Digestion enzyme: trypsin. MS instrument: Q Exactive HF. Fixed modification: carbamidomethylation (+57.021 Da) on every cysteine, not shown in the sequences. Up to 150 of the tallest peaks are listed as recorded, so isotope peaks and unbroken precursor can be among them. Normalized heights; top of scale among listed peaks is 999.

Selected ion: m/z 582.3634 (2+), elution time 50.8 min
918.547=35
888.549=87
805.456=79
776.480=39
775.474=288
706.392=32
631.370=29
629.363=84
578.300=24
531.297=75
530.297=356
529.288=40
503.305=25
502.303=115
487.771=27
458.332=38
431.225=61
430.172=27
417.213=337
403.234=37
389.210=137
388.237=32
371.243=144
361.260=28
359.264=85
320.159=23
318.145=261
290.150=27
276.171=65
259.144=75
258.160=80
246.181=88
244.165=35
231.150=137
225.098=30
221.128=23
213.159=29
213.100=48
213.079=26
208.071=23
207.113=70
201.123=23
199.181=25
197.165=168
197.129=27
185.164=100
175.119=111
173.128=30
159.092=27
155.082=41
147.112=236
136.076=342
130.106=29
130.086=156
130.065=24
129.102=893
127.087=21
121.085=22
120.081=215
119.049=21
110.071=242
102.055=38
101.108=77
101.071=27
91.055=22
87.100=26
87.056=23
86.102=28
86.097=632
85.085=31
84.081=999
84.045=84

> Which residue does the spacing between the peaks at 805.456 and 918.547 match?
The distance between the peaks is 113.091, which fits the residue mass of leucine or isoleucine (L/I), 113.084.

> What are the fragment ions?
ion	m/z
immonium K-17	84.081
immonium K-17 iso1	85.085
immonium L/I	86.097
immonium L/I iso1	87.100
a1	101.108
immonium F	120.081
immonium F iso1	121.085
y1-18	129.102
y1-17	130.086
y1-18 iso1	130.106
immonium Y	136.076
y1	147.112
y2	246.181
b2-18	258.160
b2-17	259.144
b2	276.171
int. PGY	318.145
int. GYV	320.159
y3	359.264
a3	361.260
b3-18	371.243
y7(2+)	388.237
b7(2+)	403.234
int. PGYV	417.213
int. LPGY	431.225
y4	458.332
int. PGYVL	530.297
int. PGYVL iso1	531.297
int. PGYVLV	629.363
b6	706.392
y7	775.474
y7 iso1	776.480
b7	805.456
y8	888.549
b8	918.547

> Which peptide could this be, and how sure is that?
KFLPGYVLVK
Confidence: high, 99%

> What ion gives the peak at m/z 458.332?
mz=458.332; ion=y4; description=the last 4 residues (VLVK), charge 1+

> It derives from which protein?
Transcription termination/antitermination protein NusG (nusG, A0A1I7NDA0, Hyphomicrobium facile), residues 72 to 81; number of other genes with the same peptide: 1.